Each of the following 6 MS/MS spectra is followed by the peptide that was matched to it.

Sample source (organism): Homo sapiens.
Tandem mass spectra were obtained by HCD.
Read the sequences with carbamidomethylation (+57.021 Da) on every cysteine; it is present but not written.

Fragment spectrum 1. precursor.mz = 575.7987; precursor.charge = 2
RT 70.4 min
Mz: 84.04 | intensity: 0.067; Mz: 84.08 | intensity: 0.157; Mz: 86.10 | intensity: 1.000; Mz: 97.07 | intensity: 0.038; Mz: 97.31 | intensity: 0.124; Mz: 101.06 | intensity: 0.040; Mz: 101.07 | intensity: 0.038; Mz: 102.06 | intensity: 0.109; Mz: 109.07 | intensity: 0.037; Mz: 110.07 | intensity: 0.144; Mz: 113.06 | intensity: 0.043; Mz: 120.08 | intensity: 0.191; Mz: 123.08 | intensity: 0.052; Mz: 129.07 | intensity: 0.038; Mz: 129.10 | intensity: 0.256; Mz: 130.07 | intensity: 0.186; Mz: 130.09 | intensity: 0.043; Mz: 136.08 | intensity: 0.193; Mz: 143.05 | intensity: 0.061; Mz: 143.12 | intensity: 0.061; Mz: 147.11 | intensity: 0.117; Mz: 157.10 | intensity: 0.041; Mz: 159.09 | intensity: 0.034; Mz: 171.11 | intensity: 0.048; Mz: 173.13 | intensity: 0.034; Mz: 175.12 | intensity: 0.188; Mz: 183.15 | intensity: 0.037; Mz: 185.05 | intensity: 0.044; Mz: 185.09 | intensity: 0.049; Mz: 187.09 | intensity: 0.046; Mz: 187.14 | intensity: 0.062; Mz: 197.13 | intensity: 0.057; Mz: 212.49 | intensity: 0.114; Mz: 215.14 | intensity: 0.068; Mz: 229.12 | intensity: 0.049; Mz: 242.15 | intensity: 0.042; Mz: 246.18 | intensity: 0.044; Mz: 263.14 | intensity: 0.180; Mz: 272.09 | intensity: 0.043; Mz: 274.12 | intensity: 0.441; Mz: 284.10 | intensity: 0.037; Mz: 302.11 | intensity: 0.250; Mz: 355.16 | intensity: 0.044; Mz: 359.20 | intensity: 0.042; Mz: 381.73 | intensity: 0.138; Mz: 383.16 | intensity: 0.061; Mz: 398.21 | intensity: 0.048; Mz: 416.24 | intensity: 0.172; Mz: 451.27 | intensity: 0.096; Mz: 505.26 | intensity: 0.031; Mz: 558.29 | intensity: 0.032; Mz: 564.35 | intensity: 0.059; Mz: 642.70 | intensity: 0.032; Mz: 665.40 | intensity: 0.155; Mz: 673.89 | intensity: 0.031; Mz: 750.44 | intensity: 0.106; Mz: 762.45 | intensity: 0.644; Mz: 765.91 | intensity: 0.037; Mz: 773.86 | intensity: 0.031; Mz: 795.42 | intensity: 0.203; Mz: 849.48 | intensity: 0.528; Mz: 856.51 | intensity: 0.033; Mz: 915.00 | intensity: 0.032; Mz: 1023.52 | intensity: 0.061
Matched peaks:
  175.12 y1 +R
  451.27 y3 +YI
  564.35 y4 +L
  665.40 y5 +T
  762.45 y6 +P
  381.73 y6++
  849.48 y7 +S
  302.11 b2 +DW
  416.24 y7-H2O++
  284.10 b2-H2O
  274.12 a2
  157.10 int(SP-CO)
  185.09 int(SP)
  187.14 int(TL-CO)
  197.13 int(TL-H2O)
  215.14 int(TL)
  86.10 imm(L/I)
  136.08 imm(Y)
  159.09 imm(W)
Sequence: DWSPTLYIR
ID confidence: 0.90
Backbone bonds with an ion: 6 of 8

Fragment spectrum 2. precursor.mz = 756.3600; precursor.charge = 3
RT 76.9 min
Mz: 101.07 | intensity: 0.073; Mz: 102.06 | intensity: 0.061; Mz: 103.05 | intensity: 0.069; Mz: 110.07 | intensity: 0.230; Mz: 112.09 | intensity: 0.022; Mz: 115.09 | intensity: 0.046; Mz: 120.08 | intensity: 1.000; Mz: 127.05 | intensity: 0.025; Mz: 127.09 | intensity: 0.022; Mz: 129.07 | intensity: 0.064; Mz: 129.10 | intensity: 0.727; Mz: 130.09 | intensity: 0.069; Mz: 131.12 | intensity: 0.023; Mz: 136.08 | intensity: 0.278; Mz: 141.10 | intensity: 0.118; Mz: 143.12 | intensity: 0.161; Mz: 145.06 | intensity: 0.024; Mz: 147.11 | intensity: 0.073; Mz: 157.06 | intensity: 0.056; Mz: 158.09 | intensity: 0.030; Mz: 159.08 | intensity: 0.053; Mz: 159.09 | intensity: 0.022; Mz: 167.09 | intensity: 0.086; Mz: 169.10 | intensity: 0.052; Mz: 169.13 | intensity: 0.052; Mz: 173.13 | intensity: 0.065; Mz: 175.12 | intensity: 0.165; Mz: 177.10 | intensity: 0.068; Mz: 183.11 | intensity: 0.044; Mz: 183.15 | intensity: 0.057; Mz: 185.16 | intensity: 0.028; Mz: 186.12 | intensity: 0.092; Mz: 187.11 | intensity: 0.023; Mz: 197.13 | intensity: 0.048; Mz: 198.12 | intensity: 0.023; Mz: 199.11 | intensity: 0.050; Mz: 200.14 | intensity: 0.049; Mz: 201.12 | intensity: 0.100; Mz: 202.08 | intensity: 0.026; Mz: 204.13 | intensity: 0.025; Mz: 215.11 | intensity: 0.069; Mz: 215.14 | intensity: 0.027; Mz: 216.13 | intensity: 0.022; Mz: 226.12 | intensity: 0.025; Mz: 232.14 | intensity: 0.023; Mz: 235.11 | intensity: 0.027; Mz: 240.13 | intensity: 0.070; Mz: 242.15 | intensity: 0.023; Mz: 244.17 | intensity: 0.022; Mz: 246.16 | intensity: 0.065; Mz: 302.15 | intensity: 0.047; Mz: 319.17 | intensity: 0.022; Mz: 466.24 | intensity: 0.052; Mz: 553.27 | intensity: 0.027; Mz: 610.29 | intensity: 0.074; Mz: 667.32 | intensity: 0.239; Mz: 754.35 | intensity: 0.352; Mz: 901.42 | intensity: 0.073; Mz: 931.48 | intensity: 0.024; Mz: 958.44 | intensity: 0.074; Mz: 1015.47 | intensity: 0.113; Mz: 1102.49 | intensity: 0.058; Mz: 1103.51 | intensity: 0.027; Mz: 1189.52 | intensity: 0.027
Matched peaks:
  232.14 y2 +RG
  319.17 y3 +S
  466.24 y4 +F
  553.27 y5 +S
  610.29 y6 +G
  667.32 y7 +G
  754.35 y8 +S
  901.42 y9 +F
  958.44 y10 +G
  1015.47 y11 +G
  1102.49 y12 +S
  1189.52 y13 +S
  201.12 b2 +IS
  931.48 b11
  215.11 y2-NH3
  302.15 y3-NH3
  183.11 b2-H2O
  173.13 a2
  127.05 int(GS-H2O)
  145.06 int(GS)
  186.12 int(KG)
  198.12 int(SK-H2O)
  202.08 int(SGG)
  216.13 int(SK)
  235.11 int(FS)
  112.09 imm(R-NH3)
  120.08 imm(F)
Sequence: ISSSKGSLGGGFSSGGFSGGSFSRG
ID confidence: 0.99
Backbone bonds with an ion: 14 of 24

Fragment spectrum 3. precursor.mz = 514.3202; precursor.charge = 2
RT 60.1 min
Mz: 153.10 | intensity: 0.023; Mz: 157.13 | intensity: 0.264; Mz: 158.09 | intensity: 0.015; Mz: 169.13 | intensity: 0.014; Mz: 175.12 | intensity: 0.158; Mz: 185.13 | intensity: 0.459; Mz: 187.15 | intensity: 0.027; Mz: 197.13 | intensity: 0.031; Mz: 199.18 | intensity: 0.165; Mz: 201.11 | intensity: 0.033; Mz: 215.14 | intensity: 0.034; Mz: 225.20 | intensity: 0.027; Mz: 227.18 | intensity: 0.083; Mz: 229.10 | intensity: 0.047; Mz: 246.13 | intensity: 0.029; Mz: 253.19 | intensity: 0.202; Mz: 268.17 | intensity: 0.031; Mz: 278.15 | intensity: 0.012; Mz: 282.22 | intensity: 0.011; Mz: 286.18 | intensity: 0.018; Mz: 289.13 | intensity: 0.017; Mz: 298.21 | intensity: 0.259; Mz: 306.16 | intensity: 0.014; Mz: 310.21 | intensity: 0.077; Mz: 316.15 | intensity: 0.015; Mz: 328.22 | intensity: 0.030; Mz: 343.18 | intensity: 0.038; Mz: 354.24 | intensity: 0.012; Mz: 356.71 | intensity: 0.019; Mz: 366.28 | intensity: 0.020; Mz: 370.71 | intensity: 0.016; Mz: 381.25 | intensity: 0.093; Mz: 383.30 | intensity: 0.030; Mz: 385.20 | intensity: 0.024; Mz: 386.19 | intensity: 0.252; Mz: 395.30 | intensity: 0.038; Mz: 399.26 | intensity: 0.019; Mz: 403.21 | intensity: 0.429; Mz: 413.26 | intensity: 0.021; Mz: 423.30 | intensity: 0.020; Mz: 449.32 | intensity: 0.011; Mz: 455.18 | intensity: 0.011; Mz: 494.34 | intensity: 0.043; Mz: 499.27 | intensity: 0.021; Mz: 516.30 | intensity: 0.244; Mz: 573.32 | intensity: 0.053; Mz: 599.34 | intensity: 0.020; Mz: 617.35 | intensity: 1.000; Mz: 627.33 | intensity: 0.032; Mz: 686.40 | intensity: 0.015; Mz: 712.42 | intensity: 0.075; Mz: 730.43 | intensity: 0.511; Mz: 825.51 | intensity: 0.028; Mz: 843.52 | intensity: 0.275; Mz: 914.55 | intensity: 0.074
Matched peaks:
  175.12 y1 +R
  306.16 y2 +M
  403.21 y3 +P
  516.30 y4 +I
  617.35 y5 +T
  730.43 y6 +L
  843.52 y7 +L
  914.55 y8 +A
  185.13 b2 +LA
  298.21 b3 +L
  158.09 y1-NH3
  289.13 y2-NH3
  385.20 y3-H2O
  386.19 y3-NH3
  499.27 y4-NH3
  599.34 y5-H2O
  712.42 y6-H2O
  356.71 y6-H2O++
  825.51 y7-H2O
  413.26 y7-H2O++
  494.34 b5-H2O
  157.13 a2
  187.15 int(LT-CO)
  197.13 int(LT-H2O)
  199.18 int(LL-CO)
  201.11 int(PM-CO)
  215.14 int(LT)
  227.18 int(LL)
  229.10 int(PM)
  310.21 int(LLT-H2O)
  328.22 int(LLT)
  399.26 int(ALLT)
Sequence: LALLTIPMR
ID confidence: 0.99
Backbone bonds with an ion: 8 of 8

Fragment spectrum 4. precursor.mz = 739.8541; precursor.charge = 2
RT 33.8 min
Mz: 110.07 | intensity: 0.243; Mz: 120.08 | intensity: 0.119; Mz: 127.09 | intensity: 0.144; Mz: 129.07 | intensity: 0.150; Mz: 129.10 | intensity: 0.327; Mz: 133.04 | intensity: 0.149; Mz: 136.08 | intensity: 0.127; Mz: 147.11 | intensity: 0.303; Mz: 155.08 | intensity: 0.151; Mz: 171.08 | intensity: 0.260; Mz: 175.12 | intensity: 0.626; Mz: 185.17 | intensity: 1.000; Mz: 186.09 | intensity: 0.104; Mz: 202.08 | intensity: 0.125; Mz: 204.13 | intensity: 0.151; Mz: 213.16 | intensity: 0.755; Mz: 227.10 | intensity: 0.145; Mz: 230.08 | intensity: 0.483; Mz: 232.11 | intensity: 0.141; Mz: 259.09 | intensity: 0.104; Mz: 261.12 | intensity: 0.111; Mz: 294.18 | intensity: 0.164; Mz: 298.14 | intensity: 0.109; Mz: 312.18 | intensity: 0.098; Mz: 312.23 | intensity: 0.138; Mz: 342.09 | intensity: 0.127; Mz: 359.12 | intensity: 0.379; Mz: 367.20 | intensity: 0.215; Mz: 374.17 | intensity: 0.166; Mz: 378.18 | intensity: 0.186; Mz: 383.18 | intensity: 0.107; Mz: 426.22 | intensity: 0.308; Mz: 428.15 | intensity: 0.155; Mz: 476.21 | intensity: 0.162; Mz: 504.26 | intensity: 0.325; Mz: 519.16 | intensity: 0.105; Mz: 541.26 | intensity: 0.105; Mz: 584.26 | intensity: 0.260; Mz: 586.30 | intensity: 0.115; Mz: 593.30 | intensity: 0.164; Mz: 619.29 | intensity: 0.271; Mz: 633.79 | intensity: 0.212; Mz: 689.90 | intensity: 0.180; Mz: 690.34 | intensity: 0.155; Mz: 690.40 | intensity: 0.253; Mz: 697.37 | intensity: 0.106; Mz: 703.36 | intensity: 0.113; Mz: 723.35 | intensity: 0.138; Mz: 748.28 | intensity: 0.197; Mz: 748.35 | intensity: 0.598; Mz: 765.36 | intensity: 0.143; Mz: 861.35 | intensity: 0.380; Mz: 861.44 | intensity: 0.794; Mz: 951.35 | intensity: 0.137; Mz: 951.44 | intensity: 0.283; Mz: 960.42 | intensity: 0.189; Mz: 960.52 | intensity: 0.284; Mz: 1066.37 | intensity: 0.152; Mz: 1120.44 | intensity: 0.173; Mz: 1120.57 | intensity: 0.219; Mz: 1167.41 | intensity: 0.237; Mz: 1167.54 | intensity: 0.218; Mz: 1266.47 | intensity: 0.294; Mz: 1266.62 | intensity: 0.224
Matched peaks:
  175.12 y1 +R
  312.18 y2 +H
  426.22 y3 +N
  541.26 y4 +D
  383.18 y6++ +SH
  476.21 y8++ +GE
  584.26 y10++ +TD
  633.79 y11++ +V
  690.34 y12++ +I
  213.16 b2 +VI
  312.23 b3 +V
  1167.54 b11
  374.17 y6-H2O++
  185.17 a2
  110.07 imm(H)
Sequence: VIVTDGESHDNHR
ID confidence: 0.99
Backbone bonds with an ion: 9 of 12

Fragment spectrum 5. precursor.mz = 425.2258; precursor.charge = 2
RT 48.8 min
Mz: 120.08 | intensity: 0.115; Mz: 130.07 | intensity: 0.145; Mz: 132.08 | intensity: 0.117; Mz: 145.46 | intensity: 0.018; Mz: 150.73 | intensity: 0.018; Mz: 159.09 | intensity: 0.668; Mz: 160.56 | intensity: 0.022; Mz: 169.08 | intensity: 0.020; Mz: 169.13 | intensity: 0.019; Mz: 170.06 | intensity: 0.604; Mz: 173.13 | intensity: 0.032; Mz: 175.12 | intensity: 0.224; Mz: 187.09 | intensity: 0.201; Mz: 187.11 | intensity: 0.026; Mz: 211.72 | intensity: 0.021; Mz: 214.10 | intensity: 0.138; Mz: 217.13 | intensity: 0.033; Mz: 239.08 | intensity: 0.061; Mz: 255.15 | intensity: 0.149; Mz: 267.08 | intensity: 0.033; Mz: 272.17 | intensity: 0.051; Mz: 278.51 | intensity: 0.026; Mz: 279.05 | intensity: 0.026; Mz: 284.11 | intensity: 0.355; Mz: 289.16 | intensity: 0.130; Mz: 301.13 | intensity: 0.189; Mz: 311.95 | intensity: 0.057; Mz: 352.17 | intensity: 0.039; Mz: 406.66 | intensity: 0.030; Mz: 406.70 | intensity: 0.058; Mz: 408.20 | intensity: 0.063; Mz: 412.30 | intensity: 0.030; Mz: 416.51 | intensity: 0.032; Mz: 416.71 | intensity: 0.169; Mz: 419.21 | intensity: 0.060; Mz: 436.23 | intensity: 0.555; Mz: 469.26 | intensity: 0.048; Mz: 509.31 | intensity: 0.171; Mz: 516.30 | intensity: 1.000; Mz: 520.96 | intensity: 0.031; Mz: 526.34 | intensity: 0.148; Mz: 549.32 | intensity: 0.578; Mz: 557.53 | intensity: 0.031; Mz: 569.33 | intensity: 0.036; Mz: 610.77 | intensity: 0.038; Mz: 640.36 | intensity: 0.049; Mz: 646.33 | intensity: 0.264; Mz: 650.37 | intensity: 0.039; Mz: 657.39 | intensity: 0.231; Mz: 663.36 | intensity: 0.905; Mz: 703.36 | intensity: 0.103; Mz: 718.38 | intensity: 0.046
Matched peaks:
  175.12 y1 +R
  289.16 y2 +N
  436.23 y3 +F
  549.32 y4 +I
  663.36 y5 +N
  301.13 b2 +WN
  419.21 y3-NH3
  646.33 y5-NH3
  284.11 b2-NH3
  416.71 precursor-NH3++
  120.08 imm(F)
  159.09 imm(W)
Sequence: WNIFNR
ID confidence: 0.98
Backbone bonds with an ion: 5 of 5

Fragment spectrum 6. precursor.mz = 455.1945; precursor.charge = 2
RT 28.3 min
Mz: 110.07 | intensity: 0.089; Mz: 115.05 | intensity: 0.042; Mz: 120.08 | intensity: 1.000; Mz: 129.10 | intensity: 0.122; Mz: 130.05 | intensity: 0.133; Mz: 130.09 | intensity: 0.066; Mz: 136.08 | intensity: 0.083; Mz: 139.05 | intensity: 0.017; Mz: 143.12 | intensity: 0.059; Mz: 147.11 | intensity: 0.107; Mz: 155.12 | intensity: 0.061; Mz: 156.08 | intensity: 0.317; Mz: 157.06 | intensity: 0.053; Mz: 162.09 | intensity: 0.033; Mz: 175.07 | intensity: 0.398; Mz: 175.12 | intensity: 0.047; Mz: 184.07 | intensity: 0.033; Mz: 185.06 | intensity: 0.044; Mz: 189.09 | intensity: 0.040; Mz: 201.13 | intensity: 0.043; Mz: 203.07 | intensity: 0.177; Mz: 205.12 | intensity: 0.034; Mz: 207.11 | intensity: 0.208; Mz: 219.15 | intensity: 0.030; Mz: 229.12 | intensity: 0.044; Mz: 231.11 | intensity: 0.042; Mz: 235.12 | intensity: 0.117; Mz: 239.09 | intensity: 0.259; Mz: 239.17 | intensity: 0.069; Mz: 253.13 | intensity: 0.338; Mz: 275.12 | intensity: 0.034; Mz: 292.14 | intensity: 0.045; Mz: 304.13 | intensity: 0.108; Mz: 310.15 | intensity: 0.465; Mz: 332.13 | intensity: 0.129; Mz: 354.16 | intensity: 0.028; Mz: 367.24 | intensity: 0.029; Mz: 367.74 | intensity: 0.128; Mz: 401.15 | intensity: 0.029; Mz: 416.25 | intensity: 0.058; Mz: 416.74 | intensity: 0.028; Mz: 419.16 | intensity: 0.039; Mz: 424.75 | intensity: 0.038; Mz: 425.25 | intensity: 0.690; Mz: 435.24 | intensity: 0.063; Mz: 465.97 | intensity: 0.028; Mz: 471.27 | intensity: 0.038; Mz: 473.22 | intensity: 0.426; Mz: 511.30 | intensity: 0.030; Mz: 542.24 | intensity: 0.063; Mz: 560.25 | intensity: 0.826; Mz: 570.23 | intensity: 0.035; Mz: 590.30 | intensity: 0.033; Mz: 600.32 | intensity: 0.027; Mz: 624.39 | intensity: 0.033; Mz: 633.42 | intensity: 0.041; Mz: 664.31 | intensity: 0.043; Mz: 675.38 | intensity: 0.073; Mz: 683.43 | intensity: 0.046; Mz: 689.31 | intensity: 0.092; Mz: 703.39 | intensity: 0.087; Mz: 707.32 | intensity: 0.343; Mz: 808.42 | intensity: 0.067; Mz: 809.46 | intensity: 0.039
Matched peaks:
  156.08 y1 +H
  253.13 y2 +P
  310.15 y3 +G
  473.22 y4 +Y
  560.25 y5 +S
  707.32 y6 +F
  354.16 y6++
  203.07 b2 +DS
  235.12 y2-H2O
  292.14 y3-H2O
  542.24 y5-H2O
  689.31 y6-H2O
  185.06 b2-H2O
  332.13 b3-H2O
  419.16 b4-H2O
  175.07 a2
  110.07 imm(H)
  120.08 imm(F)
  136.08 imm(Y)
Sequence: DSFSYGPH
ID confidence: 0.99
Backbone bonds with an ion: 6 of 7